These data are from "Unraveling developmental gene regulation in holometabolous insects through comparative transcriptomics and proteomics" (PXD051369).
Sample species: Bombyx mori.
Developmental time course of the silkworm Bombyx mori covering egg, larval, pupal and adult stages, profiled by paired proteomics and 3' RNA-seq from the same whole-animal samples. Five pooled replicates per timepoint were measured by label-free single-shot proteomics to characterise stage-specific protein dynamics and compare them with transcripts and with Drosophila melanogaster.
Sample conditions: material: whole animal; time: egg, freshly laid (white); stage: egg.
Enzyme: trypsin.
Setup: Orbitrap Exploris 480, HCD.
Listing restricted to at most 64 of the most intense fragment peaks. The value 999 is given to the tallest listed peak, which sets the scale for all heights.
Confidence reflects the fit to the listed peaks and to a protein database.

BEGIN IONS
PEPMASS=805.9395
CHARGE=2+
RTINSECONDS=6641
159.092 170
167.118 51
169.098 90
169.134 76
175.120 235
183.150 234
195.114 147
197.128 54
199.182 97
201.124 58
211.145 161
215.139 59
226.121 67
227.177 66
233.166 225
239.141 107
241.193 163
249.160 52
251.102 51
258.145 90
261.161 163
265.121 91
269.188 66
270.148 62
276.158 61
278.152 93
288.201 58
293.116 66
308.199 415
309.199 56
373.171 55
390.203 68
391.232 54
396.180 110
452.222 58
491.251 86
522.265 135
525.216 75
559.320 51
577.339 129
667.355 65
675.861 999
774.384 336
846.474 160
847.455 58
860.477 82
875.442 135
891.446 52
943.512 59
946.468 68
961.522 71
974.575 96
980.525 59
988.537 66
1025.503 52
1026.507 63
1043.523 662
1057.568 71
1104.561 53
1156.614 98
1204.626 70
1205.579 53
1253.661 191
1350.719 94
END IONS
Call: FLPPLPATPWTNEK
Confidence in the match: near certain
Close rivals: none
Theoretical neutral mass: 1609.8504 Da
Error: +8.7 ppm
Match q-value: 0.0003
Source protein: Carboxylic ester hydrolase (A0A8R2QV72)
Species: Bombyx mori
Order not fixed by the main ion series: F1-L2, P9-W10, E13-K14
Peaks accounted for: {"imm(W)": 159.092, "int PP-CO": 167.118, "int PA": 169.098, "int LP-CO": 183.150, "int PP": 195.114, "int LP": 211.145, "a2": 233.166, "y2-H2O": 258.145, "b2": 261.161, "int PAT": 270.148, "y2": 276.158, "int LPP": 308.199, "y3-NH3": 373.171, "y3": 390.203, "y4": 491.251, "y9²⁺": 522.265, "int PPLPAT": 577.339, "y12-NH3²⁺": 667.355, "y12²⁺": 675.861, "y6": 774.384, "y7": 875.442, "y8": 946.468, "y9-H2O": 1025.503, "y9-NH3": 1026.507, "y9": 1043.523, "y10": 1156.614, "y11": 1253.661, "y12": 1350.719}